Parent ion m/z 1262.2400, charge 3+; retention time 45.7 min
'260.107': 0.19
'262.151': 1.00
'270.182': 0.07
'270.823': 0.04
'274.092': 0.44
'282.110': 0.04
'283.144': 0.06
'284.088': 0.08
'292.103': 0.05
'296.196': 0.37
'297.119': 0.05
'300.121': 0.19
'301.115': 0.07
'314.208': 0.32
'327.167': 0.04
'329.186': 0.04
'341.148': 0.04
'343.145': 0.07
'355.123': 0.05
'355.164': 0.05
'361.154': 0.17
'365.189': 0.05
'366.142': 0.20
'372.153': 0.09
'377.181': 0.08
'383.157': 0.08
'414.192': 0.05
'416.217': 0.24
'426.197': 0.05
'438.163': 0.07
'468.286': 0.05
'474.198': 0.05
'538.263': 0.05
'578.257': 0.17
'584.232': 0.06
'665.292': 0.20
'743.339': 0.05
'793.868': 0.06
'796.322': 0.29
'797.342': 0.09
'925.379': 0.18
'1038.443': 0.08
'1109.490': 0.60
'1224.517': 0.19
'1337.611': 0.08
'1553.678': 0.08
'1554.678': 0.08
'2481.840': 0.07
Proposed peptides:
#1 LVTMQTAGN[+0.9840]EVELENAADESKSEIDALEMSSNDSR [35%]
#2 LVTMQTAGNEVELEN[+0.9840]AADESKSEIDALEMSSNDSR [30%]
#3 LVTMQ[+0.9840]TAGNEVELENAADESKSEIDALEMSSNDSR [20%]
#4 another sequence or form [15%]
Same sequence; the site is what is uncertain.
Protein match: ATP-dependent translocase ABCB1 (ABCB1, P08183); Species: Homo sapiens; Observed mass: 3783.698 Da
Explained peaks (top candidate):
'260.107': 0.19 internal MQ
'262.151': 1.00 y2+
'270.182': 0.07 none
'270.823': 0.04 none
'274.092': 0.44 none
'282.110': 0.04 none
'283.144': 0.06 none
'284.088': 0.08 none
'292.103': 0.05 none
'296.196': 0.37 b3-H2O+
'297.119': 0.05 none
'300.121': 0.19 none
'301.115': 0.07 none
'314.208': 0.32 b3+
'327.167': 0.04 none
'329.186': 0.04 none
'341.148': 0.04 none
'343.145': 0.07 internal TMQ-H2O
'355.123': 0.05 none
'355.164': 0.05 none
'361.154': 0.17 internal TMQ
'365.189': 0.05 none
'366.142': 0.20 none
'372.153': 0.09 internal NAAD
'377.181': 0.08 y3+
'383.157': 0.08 none
'414.192': 0.05 none
'416.217': 0.24 none
'426.197': 0.05 none
'438.163': 0.07 none
'468.286': 0.05 none
'474.198': 0.05 y4-NH3+
'538.263': 0.05 none
'578.257': 0.17 y5+
'584.232': 0.06 none
'665.292': 0.20 y6+
'743.339': 0.05 none
'793.868': 0.06 none
'796.322': 0.29 y7+
'797.342': 0.09 none
'925.379': 0.18 y8+
'1038.443': 0.08 y9+
'1109.490': 0.60 y10+
'1224.517': 0.19 y11+
'1337.611': 0.08 y12+
'1553.678': 0.08 y14+
'1554.678': 0.08 y14+ M+1
'2481.840': 0.07 none

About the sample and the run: The sample under study is from Homo sapiens. Sample conditions: material: urinary exosomes. The digest was prepared with trypsin. Precursor fragmentation: HCD.